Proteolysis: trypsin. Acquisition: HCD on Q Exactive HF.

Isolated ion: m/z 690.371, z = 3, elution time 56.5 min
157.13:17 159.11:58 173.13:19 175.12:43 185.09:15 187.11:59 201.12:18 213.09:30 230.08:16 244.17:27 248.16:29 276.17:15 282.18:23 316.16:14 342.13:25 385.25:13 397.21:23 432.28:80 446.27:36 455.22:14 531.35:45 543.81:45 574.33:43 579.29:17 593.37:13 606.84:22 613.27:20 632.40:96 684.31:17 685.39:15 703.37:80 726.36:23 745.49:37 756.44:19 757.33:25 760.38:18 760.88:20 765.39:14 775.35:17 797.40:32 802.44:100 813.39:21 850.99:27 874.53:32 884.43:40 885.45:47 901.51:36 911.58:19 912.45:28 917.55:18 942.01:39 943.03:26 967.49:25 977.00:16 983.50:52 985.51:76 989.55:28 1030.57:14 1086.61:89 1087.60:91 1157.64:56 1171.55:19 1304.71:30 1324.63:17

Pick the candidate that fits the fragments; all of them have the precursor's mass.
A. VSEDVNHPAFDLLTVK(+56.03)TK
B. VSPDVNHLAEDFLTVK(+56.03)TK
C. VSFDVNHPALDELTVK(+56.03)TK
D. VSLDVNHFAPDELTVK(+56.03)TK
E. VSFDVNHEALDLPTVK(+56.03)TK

D
b and y ions matched: 10 for A, 9 for B, 11 for C, 19 for D and 7 for E.

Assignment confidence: 0.90
Explained peaks: [(159.11, "a2"), (173.13, "internal-SL-CO"), (185.09, "internal-PD-CO"), (187.11, "b2"), (201.12, "internal-SL"), (213.09, "internal-PD"), (248.16, "y2"), (282.18, "b3-H2O"), (342.13, "internal-PDE"), (385.25, "internal-TVK(+56.03)"), (397.21, "b4-H2O"), (432.28, "y3"), (455.22, "internal-PDEL"), (531.35, "y4"), (543.81, "y9(2+)"), (632.40, "y5"), (745.49, "y6"), (760.88, "b14-H2O(2+)"), (765.39, "b7"), (874.53, "y7"), (885.45, "y15(2+)"), (912.45, "b8"), (942.01, "y16(2+)"), (977.00, "y17-NH3(2+)"), (983.50, "b9"), (985.51, "y17(2+)"), (989.55, "y8"), (1086.61, "y9"), (1157.64, "y10"), (1304.71, "y11"), (1324.63, "b12")]